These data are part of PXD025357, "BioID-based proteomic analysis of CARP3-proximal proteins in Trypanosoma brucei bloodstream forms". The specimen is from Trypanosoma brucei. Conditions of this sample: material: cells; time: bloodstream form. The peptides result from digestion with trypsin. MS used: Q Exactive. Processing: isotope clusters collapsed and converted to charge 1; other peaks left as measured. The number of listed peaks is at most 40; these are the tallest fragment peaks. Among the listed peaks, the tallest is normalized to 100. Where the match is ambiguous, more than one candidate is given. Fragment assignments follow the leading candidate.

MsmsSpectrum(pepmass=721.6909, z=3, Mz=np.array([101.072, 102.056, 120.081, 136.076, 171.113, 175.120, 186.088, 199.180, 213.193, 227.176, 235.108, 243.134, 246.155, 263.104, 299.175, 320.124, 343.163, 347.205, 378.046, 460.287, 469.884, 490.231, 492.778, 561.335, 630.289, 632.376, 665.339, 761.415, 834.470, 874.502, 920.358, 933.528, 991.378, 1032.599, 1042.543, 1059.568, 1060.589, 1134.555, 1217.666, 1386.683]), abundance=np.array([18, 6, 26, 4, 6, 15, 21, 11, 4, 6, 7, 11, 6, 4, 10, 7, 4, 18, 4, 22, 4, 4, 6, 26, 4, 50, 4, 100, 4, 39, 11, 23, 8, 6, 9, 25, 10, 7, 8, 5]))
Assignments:
imm(Q): 101.072
imm(E): 102.056
imm(F): 120.081
AV internal: 171.113
y1: 175.120
GQ internal: 186.088
a2: 235.108
LE internal: 243.134
y2: 246.155
b2: 263.104
b3: 320.124
DGAV internal: 343.163
y3: 347.205
y4: 460.287
b5: 490.231
y9-H2O^2+: 492.778
y5: 561.335
y6: 632.376
y7: 761.415
y8: 874.502
b9: 920.358
y10-NH3: 1042.543
y10: 1059.568
ID: FDGAVDAEDALGQLEATLTAR
Confidence in the match: 0.99
Modifications: none | Formula: C92H147N25O35 | Explained intensity: 78% | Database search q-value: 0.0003 | Protein's organism: Trypanosoma brucei | Residues the ladder does not order: F1-D2, A4-V5, D6-D9, A10-L11, G12-Q13